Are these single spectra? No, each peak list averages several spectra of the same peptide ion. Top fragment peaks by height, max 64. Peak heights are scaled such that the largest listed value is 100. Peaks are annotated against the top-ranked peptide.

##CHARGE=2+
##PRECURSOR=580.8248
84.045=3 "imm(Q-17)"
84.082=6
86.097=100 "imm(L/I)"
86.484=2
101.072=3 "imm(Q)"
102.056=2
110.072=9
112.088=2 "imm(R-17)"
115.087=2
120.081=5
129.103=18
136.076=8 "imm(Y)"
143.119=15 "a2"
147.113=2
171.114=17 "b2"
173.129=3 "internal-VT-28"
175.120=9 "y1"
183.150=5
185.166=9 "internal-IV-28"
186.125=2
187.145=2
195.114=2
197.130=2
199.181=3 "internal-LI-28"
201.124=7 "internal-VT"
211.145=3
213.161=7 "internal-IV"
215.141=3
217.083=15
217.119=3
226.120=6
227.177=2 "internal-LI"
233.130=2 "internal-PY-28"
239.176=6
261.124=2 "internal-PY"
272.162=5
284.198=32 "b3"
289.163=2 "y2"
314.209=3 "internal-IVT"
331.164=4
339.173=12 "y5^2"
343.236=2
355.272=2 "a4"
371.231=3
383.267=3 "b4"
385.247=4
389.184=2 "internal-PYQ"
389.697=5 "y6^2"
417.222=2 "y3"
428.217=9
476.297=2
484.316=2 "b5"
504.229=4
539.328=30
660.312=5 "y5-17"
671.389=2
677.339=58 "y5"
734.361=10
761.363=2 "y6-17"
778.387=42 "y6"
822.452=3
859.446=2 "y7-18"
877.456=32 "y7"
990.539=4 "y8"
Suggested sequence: GLIVTPYQNR, 0.99
Modified residues: none
Chemical formula: C52H85N15O15
Monoisotopic mass: 1159.6350 Da
Matched intensity: 70%
Residues the ladder does not order: G1-L2, P6-Y7

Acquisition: Sample from Escherichia coli. Peptide fragmentation: HCD.